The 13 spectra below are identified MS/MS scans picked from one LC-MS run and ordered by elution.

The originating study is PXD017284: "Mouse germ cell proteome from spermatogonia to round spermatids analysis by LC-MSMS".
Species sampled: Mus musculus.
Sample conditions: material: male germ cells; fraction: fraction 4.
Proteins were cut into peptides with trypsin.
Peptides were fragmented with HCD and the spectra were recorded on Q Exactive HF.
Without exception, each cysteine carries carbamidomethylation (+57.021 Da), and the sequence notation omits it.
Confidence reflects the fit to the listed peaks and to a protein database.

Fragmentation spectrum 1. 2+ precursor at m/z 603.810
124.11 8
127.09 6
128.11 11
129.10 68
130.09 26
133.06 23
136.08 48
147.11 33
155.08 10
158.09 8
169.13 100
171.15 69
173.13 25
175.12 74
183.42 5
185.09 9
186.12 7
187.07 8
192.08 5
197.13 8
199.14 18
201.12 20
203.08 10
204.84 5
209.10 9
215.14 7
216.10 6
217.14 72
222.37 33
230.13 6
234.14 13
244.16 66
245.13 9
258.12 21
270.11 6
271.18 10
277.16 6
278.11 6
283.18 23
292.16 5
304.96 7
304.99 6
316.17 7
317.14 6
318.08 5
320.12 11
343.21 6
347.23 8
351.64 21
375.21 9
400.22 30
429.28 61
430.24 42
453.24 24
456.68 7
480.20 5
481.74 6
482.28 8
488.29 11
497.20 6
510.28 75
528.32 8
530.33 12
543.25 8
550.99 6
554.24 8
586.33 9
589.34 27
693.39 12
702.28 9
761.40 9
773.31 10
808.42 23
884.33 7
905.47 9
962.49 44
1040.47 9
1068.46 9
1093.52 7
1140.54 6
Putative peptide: IMGPN[+0.9840]YTPGKK
Conf.: 99%
Formula: C54H87N13O16S | Monoisotopic mass: 1205.6114 Da | Intensity explained: 32% | Backbone bonds with an ion: 8 of 10 | Organism: Mus musculus | Neutral mass: 1205.605 Da
Annotation:
- 147.11: y1
- 429.28: y4
- 530.33: y5
- 693.39: y6
- 808.42: y7
- 905.47: y8
- 453.24: y8²⁺
- 962.49: y9
- 481.74: y9²⁺
- 1093.52: y10
- 245.13: b2
- 129.10: y1-H2O
- 130.09: y1-NH3
- 217.14: a2
- 270.11: internal-GPN[+0.9840]
- 283.18: internal-PGK
- 136.08: immonium Y

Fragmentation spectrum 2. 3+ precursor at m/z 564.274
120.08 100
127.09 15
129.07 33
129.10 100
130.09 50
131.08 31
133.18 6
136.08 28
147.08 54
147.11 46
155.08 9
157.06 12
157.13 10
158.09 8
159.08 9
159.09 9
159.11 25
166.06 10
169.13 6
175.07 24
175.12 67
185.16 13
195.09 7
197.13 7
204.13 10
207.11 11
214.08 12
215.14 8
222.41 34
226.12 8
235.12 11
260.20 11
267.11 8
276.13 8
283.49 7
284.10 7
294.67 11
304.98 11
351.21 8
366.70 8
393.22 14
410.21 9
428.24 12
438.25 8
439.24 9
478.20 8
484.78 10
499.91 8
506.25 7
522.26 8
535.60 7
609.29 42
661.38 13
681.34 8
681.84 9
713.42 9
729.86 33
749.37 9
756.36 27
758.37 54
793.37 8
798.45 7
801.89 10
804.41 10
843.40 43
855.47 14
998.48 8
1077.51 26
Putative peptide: SSGPQRPHSFSEAFR at M+1
Conf.: 99%
Formula: C73H108N24O23 | Monoisotopic mass: 1688.8019 Da | Intensity explained: 48% | Backbone bonds with an ion: 11 of 14 | Organism: Mus musculus | Neutral mass: 1689.800 Da (M+1 peak)
Annotation:
- 175.12: y1
- 393.22: y3
- 522.26: y4
- 609.29: y5
- 756.36: y6
- 843.40: y7
- 1077.51: y9
- 681.34: y11²⁺
- 729.86: y12²⁺
- 758.37: y13²⁺
- 801.89: y14²⁺
- 175.07: b2
- 158.09: y1-NH3
- 749.37: y13-H2O²⁺
- 793.37: y14-NH3²⁺
- 157.06: b2-H2O
- 214.08: b3-H2O
- 147.08: a2
- 127.09: internal-GP-CO
- 155.08: internal-GP
- 226.12: internal-PQ
- 235.12: internal-PH
- 439.24: internal-GPQR
- 120.08: immonium F
- 681.84: y11²⁺+i

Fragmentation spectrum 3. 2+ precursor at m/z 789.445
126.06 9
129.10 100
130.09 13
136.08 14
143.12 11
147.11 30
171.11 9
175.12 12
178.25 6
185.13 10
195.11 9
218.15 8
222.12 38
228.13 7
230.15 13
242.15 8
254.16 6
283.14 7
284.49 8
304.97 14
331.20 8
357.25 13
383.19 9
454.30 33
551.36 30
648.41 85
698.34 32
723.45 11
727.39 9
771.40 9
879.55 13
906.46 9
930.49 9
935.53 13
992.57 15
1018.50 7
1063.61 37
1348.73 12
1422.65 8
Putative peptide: TKN[+0.9840]GIAGSSLPPPPIK
Conf.: 90%
Formula: C71H120N18O22 | Monoisotopic mass: 1576.8825 Da | Intensity explained: 63% | Backbone bonds with an ion: 8 of 15 | Organism: Mus musculus | Neutral mass: 1576.875 Da
Annotation:
- 147.11: y1
- 357.25: y3
- 454.30: y4
- 551.36: y5
- 648.41: y6
- 992.57: y10
- 1063.61: y11
- 1348.73: y14
- 230.15: b2
- 930.49: b10
- 129.10: y1-H2O
- 130.09: y1-NH3
- 143.12: internal-GI-CO
- 171.11: internal-GI
- 185.13: internal-IA
- 195.11: internal-PP
- 242.15: internal-GIA

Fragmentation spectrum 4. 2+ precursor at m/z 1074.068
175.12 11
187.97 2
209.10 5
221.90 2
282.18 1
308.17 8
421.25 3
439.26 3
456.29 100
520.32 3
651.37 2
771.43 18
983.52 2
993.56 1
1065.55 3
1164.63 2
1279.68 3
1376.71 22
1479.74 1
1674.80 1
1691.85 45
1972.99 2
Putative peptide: AHVIVMAATNRPN[+0.9840]SIDPALR
Conf.: 90%
Formula: C92H155N29O28S | Monoisotopic mass: 2146.1317 Da | Intensity explained: 94% | Backbone bonds with an ion: 9 of 19 | Organism: Mus musculus | Neutral mass: 2146.121 Da
Annotation:
- 175.12: y1
- 456.29: y4
- 771.43: y7
- 983.52: y9
- 209.10: b2
- 308.17: b3
- 421.25: b4
- 520.32: b5
- 651.37: b6
- 1164.63: b11
- 1376.71: b13
- 1691.85: b16
- 439.26: y4-NH3
- 282.18: internal-PAL

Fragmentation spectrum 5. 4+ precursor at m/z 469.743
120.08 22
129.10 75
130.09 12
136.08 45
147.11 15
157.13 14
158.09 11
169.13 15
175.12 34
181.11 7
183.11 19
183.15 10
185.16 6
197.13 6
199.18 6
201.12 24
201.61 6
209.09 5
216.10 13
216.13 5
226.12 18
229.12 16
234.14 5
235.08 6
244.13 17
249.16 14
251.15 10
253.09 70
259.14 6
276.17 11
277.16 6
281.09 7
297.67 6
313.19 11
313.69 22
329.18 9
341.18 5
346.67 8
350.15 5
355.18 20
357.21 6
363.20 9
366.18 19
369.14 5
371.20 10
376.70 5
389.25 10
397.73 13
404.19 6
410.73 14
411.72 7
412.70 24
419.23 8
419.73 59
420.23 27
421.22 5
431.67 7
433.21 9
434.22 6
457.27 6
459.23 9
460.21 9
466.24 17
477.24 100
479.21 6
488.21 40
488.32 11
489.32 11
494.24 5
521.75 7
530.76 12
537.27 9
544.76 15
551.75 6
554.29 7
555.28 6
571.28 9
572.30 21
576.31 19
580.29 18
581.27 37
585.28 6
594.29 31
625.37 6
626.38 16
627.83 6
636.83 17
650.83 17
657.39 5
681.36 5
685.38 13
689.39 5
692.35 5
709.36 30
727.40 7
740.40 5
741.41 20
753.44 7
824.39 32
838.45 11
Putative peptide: LDKSQIHDIVLVGGSTR + a calcium ion in place of two protons (+37.947 Da) (site open)
Conf.: 90%
Organism: Mus musculus | Neutral mass: 1874.943 Da
Annotation:
- 175.12: y1
- 276.17: y2
- 363.20: y3
- 477.24: y5
- 576.31: y6
- 689.39: y7
- 229.12: b2
- 357.21: b3
- 572.30: b5
- 685.38: b6
- 411.72: b7²⁺
- 488.21: b8²⁺
- 544.76: b9²⁺
- 594.29: b10²⁺
- 650.83: b11²⁺
- 434.22: b11³⁺
- 158.09: y1-NH3
- 259.14: y2-NH3
- 201.61: y4-H2O²⁺
- 459.23: y5-H2O
- 460.21: y5-NH3
- 554.29: b5-H2O
- 555.28: b5-NH3
- 479.21: b8-H2O²⁺
- 585.28: b10-H2O²⁺
- 201.12: a2
- 657.39: a6
- 329.18: internal-SQI
- 457.27: internal-KSQI
- 466.24: internal-SQIH

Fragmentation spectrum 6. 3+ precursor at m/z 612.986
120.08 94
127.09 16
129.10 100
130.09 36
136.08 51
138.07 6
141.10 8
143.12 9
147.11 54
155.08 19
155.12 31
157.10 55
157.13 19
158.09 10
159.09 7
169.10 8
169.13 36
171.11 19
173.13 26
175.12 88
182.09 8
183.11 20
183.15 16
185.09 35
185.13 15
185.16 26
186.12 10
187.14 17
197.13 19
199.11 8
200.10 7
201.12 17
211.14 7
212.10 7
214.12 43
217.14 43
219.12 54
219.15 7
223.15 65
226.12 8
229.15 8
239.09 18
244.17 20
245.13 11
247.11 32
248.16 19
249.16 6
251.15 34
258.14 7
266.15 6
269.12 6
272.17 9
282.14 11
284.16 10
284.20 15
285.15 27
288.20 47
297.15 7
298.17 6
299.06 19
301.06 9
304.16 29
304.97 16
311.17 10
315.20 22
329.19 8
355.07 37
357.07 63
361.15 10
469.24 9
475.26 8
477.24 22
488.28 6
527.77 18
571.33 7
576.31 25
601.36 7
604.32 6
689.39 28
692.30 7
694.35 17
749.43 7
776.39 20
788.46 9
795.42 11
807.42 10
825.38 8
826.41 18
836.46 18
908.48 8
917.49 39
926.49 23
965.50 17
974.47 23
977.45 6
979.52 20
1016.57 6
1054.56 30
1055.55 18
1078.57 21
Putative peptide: SPVNVFHHGCVIAEIR at M+2
Conf.: 90%
Formula: C81H127N25O22S | Monoisotopic mass: 1833.9308 Da | Intensity explained: 22% | Backbone bonds with an ion: 8 of 15 | Neutral mass: 1835.936 Da (M+2 peak)
Annotation:
- 175.12: y1
- 288.20: y2
- 488.28: y4
- 601.36: y5
- 917.49: y8
- 527.77: y9²⁺
- 776.39: y13²⁺
- 185.09: b2
- 284.16: b3
- 158.09: y1-NH3
- 266.15: b3-H2O
- 157.10: a2
- 284.20: internal-VIA
- 311.17: internal-PVN
- 120.08: immonium F
Another precursor seems to contribute: M[+15.9949]VNPTTVLESPHSLPAK/3 at m/z 612.99, with y1 147.11, b2 247.11, y3 315.20, b3 361.15, y7 749.43, y8 836.46, y9 965.50

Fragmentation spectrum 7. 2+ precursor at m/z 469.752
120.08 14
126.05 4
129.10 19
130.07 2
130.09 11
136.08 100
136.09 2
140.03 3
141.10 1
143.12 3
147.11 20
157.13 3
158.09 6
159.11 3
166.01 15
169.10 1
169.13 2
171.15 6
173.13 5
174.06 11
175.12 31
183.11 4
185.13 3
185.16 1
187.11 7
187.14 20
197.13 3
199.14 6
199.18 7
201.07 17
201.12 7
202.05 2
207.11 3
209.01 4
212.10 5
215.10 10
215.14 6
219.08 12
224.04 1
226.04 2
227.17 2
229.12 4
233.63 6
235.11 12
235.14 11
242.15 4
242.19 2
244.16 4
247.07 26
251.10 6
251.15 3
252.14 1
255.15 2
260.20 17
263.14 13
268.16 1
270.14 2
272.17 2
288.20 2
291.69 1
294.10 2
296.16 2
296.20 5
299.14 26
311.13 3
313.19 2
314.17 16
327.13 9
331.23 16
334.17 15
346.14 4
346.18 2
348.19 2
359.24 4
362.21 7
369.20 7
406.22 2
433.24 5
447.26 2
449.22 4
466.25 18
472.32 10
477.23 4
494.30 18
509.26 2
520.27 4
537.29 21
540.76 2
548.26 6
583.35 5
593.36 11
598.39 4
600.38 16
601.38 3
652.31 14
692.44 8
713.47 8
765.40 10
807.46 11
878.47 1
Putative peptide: MDVVYALK
Conf.: 99%
Formula: C43H71N9O12S | Monoisotopic mass: 937.4943 Da | Intensity explained: 40% | Backbone bonds with an ion: 7 of 7 | Neutral mass: 937.489 Da | Specificity: one end was not made by the enzyme
Annotation:
- 147.11: y1
- 260.20: y2
- 331.23: y3
- 494.30: y4
- 593.36: y5
- 692.44: y6
- 807.46: y7
- 247.07: b2
- 346.14: b3
- 129.10: y1-H2O
- 130.09: y1-NH3
- 242.19: y2-H2O
- 219.08: a2
- 314.17: internal-DVV
- 334.17: internal-VYA
- 348.19: internal-YAL
- 362.21: internal-VVY
- 433.24: internal-VVYA
- 447.26: internal-VYAL
- 477.23: internal-DVVY
- 136.08: immonium Y

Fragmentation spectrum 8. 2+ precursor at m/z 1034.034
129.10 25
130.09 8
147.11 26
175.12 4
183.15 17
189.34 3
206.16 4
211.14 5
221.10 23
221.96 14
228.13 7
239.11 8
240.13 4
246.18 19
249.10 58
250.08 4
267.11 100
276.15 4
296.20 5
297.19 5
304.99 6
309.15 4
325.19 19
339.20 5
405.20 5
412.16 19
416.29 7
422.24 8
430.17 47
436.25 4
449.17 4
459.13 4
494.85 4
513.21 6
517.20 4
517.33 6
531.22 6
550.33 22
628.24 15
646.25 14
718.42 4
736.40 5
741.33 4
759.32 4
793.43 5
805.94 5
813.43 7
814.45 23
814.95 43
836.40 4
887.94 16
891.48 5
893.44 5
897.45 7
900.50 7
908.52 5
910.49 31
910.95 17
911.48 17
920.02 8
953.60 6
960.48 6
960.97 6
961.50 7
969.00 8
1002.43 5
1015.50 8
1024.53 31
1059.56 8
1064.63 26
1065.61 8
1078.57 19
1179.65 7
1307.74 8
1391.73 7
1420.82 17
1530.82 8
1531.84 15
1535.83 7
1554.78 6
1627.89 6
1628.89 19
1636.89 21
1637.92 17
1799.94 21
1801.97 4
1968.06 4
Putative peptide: EHYTDLKDRPFFTGLVK at M+1
Conf.: 99%
Formula: C96H144N24O27 | Monoisotopic mass: 2065.0633 Da | Intensity explained: 52% | Backbone bonds with an ion: 13 of 16 | Neutral mass: 2066.053 Da (M+1 peak)
Annotation:
- 147.11: y1
- 246.18: y2
- 416.29: y4
- 517.33: y5
- 908.52: y8
- 1064.63: y9
- 1179.65: y10
- 1307.74: y11
- 1420.82: y12
- 1535.83: y13
- 1636.89: y14
- 1799.94: y15
- 900.50: y15²⁺
- 969.00: y16²⁺
- 267.11: b2
- 430.17: b3
- 531.22: b4
- 646.25: b5
- 759.32: b6
- 1002.43: b8
- 910.95: b15²⁺
- 960.48: b16²⁺
- 129.10: y1-H2O
- 130.09: y1-NH3
- 891.48: y8-NH3
- 249.10: b2-H2O
- 412.16: b3-H2O
- 513.21: b4-H2O
- 628.24: b5-H2O
- 741.33: b6-H2O
- 239.11: a2
- 1024.53: prec-H2O²⁺
- 517.20: internal-HYTD

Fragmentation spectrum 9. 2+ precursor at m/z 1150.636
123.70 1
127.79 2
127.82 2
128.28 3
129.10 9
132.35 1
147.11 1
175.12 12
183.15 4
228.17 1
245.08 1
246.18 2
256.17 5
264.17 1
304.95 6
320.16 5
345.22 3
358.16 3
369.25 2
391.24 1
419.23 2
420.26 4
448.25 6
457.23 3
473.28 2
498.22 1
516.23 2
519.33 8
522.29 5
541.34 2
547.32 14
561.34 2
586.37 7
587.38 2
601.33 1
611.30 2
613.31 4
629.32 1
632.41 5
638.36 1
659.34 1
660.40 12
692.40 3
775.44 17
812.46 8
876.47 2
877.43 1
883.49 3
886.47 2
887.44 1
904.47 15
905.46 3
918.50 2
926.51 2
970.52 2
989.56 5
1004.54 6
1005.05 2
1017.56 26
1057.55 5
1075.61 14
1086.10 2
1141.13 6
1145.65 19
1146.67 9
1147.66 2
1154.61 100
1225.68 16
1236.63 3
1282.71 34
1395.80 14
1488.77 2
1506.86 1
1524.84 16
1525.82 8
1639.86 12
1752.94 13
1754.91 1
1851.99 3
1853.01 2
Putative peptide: KYGVVLDEIKPSSAPELQAVR at M+1
Conf.: 99%
Formula: C103H171N27O32 | Monoisotopic mass: 2298.2583 Da | Intensity explained: 78% | Backbone bonds with an ion: 16 of 20 | Organism: Mus musculus | Neutral mass: 2299.257 Da (M+1 peak)
Annotation:
- 175.12: y1
- 345.22: y3
- 473.28: y4
- 586.37: y5
- 812.46: y7
- 883.49: y8
- 970.52: y9
- 1057.55: y10
- 1154.61: y11
- 1282.71: y12
- 1395.80: y13
- 1524.84: y14
- 1639.86: y15
- 1752.94: y16
- 1851.99: y17
- 926.51: y17²⁺
- 1086.10: y20²⁺
- 448.25: b4
- 547.32: b5
- 660.40: b6
- 775.44: b7
- 904.47: b8
- 1017.56: b9
- 1145.65: b10
- 886.47: b8-H2O
- 887.44: b8-NH3
- 1225.68: b11-NH3
- 1004.54: b19-H2O²⁺
- 264.17: a2
- 519.33: a5
- 632.41: a6
- 876.47: a8
- 989.56: a9
- 1141.13: prec-H2O²⁺
- 245.08: internal-DE
- 256.17: internal-GVV
- 320.16: internal-YGV
- 358.16: internal-LDE
- 419.23: internal-YGVV
- 457.23: internal-VLDE

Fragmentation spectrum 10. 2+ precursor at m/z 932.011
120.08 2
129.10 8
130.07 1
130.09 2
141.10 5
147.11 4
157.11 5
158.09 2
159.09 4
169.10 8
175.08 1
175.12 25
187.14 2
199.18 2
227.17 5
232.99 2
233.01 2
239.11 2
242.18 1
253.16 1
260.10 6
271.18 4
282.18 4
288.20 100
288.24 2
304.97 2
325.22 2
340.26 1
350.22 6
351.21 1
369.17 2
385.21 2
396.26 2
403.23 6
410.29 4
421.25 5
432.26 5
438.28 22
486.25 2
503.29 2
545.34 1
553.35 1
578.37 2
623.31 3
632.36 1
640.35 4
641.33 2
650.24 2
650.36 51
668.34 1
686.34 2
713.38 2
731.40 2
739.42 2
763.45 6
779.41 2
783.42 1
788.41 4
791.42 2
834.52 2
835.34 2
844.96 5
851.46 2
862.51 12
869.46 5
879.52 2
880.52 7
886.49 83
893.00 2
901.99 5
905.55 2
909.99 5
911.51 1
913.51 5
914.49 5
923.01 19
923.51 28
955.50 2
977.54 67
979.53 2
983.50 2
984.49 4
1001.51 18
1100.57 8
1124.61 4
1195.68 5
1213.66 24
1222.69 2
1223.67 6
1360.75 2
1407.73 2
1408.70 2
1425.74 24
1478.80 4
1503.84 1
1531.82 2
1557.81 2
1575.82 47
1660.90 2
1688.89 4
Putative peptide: APIRPDIVN[+0.9840]FVHTNLR
Conf.: 99%
Formula: C84H135N25O23 | Monoisotopic mass: 1862.0163 Da | Intensity explained: 82% | Backbone bonds with an ion: 13 of 15 | Organism: Mus musculus | Neutral mass: 1862.007 Da
Annotation:
- 175.12: y1
- 288.20: y2
- 503.29: y4
- 640.35: y5
- 739.42: y6
- 886.49: y7
- 1001.51: y8
- 1100.57: y9
- 1213.66: y10
- 1425.74: y12
- 713.38: y12²⁺
- 791.42: y13²⁺
- 169.10: b2
- 282.18: b3
- 438.28: b4
- 650.36: b6
- 763.45: b7
- 862.51: b8
- 977.54: b9
- 1124.61: b10
- 1223.67: b11
- 1360.75: b12
- 731.40: b13²⁺
- 1575.82: b14
- 788.41: b14²⁺
- 1688.89: b15
- 844.96: b15²⁺
- 157.11: y1-H2O
- 158.09: y1-NH3
- 271.18: y2-NH3
- 385.21: y3-NH3
- 869.46: y7-NH3
- 983.50: y8-H2O
- 984.49: y8-NH3
- 1407.73: y12-H2O
- 1408.70: y12-NH3
- 421.25: b4-NH3
- 1557.81: b14-H2O
- 779.41: b14-H2O²⁺
- 141.10: a2
- 410.29: a4
- 834.52: a8
- 1195.68: a11
- 1660.90: a15
- 923.01: prec-H2O²⁺
- 923.51: prec-NH3²⁺
- 239.11: internal-HT
- 120.08: immonium F

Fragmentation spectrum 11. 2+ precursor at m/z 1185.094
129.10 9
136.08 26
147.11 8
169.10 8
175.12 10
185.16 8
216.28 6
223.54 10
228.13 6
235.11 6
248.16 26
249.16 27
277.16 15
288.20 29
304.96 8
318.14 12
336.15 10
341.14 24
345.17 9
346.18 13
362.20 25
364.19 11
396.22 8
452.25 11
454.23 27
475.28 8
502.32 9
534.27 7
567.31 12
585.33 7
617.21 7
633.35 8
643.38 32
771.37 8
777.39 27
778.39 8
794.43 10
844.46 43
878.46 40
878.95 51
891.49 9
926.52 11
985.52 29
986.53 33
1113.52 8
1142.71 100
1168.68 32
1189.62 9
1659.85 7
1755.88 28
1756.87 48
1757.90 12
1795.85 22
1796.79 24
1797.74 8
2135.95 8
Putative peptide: YLSFTPPEKDGFPSGTPALNTK at M+2
Conf.: 90%
Formula: C109H163N25O34 | Monoisotopic mass: 2366.1794 Da | Intensity explained: 43% | Backbone bonds with an ion: 10 of 21 | Organism: Mus musculus | Neutral mass: 2368.173 Da (M+2 peak)
Annotation:
- 147.11: y1
- 248.16: y2
- 362.20: y3
- 475.28: y4
- 643.38: y6
- 985.52: y10
- 1189.62: y12
- 1755.88: y17
- 878.46: y17²⁺
- 277.16: b2
- 364.19: b3
- 129.10: y1-H2O
- 345.17: y3-NH3
- 346.18: b3-H2O
- 249.16: a2
- 318.14: internal-SFT-H2O
- 336.15: internal-SFT
- 396.22: internal-PALN
- 452.25: internal-PPEK
- 136.08: immonium Y
- 986.53: y10+i
- 1756.87: y17+i

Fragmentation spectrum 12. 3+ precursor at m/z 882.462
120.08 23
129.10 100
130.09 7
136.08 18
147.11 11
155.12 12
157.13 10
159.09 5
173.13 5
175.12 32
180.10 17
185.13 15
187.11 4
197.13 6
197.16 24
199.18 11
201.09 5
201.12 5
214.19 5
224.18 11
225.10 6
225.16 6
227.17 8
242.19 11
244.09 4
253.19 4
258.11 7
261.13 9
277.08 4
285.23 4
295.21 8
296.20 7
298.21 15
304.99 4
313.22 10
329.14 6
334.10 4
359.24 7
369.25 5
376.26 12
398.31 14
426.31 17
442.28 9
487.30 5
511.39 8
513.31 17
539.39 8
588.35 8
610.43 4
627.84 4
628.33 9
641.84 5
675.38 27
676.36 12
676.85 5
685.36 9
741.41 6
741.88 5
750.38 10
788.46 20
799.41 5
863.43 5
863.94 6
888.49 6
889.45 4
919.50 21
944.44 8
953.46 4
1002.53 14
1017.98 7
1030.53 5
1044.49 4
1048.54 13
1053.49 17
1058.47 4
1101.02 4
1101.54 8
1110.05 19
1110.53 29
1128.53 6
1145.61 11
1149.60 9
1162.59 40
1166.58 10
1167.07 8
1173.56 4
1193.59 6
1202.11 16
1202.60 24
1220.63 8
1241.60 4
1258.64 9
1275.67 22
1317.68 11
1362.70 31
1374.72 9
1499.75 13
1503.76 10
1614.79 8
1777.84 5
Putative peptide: KLAILAEQYDHSINEMLSTQALR at M+1
Conf.: 99%
Formula: C115H190N32O37S | Monoisotopic mass: 2643.3690 Da | Intensity explained: 55% | Backbone bonds with an ion: 21 of 22 | Organism: Mus musculus | Neutral mass: 2644.364 Da (M+1 peak)
Annotation:
- 175.12: y1
- 359.24: y3
- 487.30: y4
- 588.35: y5
- 675.38: y6
- 788.46: y7
- 919.50: y8
- 1048.54: y9
- 1162.59: y10
- 1275.67: y11
- 1362.70: y12
- 1499.75: y13
- 750.38: y13²⁺
- 1614.79: y14
- 1777.84: y15
- 953.46: y16²⁺
- 1017.98: y17²⁺
- 1053.49: y18²⁺
- 1110.05: y19²⁺
- 1166.58: y20²⁺
- 1258.64: y22²⁺
- 242.19: b2
- 313.22: b3
- 426.31: b4
- 539.39: b5
- 610.43: b6
- 1145.61: b10
- 641.84: b11²⁺
- 685.36: b12²⁺
- 863.43: b15²⁺
- 1030.53: y9-H2O
- 1044.49: y18-H2O²⁺
- 1193.59: y21-NH3²⁺
- 224.18: b2-H2O
- 225.16: b2-NH3
- 295.21: b3-H2O
- 296.20: b3-NH3
- 214.19: a2
- 285.23: a3
- 398.31: a4
- 511.39: a5
- 157.13: internal-LA-CO
- 173.13: internal-SI-CO
- 185.13: internal-LA
- 199.18: internal-IL-CO
- 201.09: internal-AE
- 201.12: internal-SI
- 225.10: internal-HS
- 227.17: internal-IL
- 244.09: internal-NE
- 258.11: internal-EQ
- 298.21: internal-LAI
- 329.14: internal-AEQ
- 369.25: internal-AILA
- 136.08: immonium Y
- 863.94: b15²⁺+i

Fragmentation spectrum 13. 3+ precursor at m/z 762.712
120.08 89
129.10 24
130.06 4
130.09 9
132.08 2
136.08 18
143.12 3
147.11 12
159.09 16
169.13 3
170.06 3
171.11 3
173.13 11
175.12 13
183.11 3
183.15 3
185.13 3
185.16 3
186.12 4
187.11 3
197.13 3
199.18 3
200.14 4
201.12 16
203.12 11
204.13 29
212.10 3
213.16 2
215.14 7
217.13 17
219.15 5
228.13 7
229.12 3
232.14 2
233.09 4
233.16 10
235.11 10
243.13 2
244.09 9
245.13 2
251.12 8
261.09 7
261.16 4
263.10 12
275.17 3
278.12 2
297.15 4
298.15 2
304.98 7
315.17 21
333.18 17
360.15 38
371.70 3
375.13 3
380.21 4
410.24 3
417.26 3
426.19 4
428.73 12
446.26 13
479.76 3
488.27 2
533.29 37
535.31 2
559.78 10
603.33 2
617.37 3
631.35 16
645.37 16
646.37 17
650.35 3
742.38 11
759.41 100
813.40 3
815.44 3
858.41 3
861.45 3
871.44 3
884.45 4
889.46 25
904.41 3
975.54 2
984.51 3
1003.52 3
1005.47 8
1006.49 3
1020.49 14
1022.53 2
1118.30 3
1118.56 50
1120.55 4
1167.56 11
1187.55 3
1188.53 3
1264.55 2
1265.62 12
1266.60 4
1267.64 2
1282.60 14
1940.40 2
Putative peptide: IFRVENPFDFMENISLEGK at M+1
Conf.: 99%
Formula: C104H157N25O31S | Monoisotopic mass: 2284.1198 Da | Intensity explained: 77% | Backbone bonds with an ion: 15 of 18 | Organism: Mus musculus | Neutral mass: 2285.114 Da (M+1 peak)
Annotation:
- 147.11: y1
- 204.13: y2
- 333.18: y3
- 446.26: y4
- 533.29: y5
- 646.37: y6
- 889.46: y8
- 1020.49: y9
- 1167.56: y10
- 1282.60: y11
- 261.16: b2
- 417.26: b3
- 645.37: b5
- 759.41: b6
- 380.21: b6²⁺
- 428.73: b7²⁺
- 1003.52: b8
- 1118.56: b9
- 559.78: b9²⁺
- 1265.62: b10
- 129.10: y1-H2O
- 130.09: y1-NH3
- 186.12: y2-H2O
- 187.11: y2-NH3
- 315.17: y3-H2O
- 871.44: y8-H2O
- 742.38: b6-NH3
- 371.70: b6-NH3²⁺
- 233.16: a2
- 617.37: a5
- 975.54: a8
- 173.13: internal-IS-CO
- 183.11: internal-IS-H2O
- 200.14: internal-NI-CO
- 201.12: internal-IS
- 212.10: internal-NP
- 215.14: internal-LE-CO
- 217.13: internal-PF-CO
- 228.13: internal-NI
- 229.12: internal-VE
- 233.09: internal-ME-CO
- 235.11: internal-FD-CO
- 243.13: internal-LE
- 244.09: internal-EN
- 245.13: internal-PF
- 261.09: internal-ME
- 263.10: internal-FD
- 360.15: internal-PFD
- 120.08: immonium F